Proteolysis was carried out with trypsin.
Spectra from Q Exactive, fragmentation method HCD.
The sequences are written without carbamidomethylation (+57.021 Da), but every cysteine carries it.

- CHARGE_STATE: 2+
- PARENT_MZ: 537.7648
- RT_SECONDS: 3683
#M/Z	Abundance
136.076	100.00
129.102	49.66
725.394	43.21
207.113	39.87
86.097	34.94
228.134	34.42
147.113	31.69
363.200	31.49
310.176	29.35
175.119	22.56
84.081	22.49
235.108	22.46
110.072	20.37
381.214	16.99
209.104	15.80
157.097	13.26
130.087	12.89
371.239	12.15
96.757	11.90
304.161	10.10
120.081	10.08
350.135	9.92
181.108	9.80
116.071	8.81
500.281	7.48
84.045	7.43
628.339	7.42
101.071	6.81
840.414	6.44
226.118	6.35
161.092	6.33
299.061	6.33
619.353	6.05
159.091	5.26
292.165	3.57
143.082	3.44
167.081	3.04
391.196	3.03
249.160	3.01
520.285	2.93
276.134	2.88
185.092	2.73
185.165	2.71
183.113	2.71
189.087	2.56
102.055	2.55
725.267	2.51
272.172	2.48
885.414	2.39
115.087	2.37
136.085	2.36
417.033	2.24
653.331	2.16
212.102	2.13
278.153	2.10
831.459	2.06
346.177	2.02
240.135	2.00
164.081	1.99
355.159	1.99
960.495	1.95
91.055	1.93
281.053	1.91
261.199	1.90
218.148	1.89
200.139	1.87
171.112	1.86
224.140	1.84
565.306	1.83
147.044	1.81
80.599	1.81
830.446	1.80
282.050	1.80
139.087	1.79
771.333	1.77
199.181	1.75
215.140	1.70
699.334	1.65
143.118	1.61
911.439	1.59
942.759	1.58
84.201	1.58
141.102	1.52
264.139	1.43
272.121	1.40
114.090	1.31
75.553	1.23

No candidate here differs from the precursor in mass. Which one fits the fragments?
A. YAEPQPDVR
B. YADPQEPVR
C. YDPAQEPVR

Best fit: B
Totals of matched b and y ions: 3 for A, 9 for B and 4 for C.

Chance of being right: 99%
Fragment annotation: 136.076 [immonium Y] | 725.394 [y6] | 207.113 [a2] | 363.200 [y6++] | 175.119 [y1] | 235.108 [b2] | 371.239 [y3] | 350.135 [b3] | 500.281 [y4] | 84.045 [immonium E-H2O] | 628.339 [y5] | 101.071 [immonium Q] | 840.414 [y7] | 102.055 [immonium E] | 355.159 [internal PQE]